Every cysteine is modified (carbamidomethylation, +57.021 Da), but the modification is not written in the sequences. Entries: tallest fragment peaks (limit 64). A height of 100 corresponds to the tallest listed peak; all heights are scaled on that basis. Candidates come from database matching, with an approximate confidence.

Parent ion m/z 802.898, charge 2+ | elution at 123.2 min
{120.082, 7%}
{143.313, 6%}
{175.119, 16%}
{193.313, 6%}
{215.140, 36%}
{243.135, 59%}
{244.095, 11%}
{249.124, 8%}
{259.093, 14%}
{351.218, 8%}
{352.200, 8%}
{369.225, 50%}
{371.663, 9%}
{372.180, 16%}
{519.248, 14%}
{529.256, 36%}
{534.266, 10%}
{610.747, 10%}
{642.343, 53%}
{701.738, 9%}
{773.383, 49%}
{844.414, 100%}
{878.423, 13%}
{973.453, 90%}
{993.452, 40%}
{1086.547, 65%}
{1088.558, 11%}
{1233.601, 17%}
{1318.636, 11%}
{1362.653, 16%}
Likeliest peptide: IEEFLEAMLCPPR
P(correct): 99%
Calculated monoisotopic mass: 1603.7738 Da | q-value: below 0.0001 | From protein: Chloride intracellular channel protein 1 (Clic1, Q9Z1Q5) | Residues: 80-92 | Organism: Mus musculus
Fragment assignments:
175.119,y1+
369.225,y3+
529.256,y4+
642.343,y5+
773.383,y6+
844.414,y7+
973.453,y8+
1086.547,y9+
1233.601,y10+
1362.653,y11+
243.135,b2+
372.180,b3+
519.248,b4+
352.200,y3-NH3+
215.140,a2+
259.093,int(EE)
120.082,Imm-F

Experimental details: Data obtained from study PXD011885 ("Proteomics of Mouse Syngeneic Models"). Taxon: Mus musculus. Experimental condition: strain: EL4; tumor type: T cell lymphoma; extract: membrane-enriched fraction. The proteins underwent trypsin digestion. The fragmentation method was HCD, and the measurements were made on Q Exactive.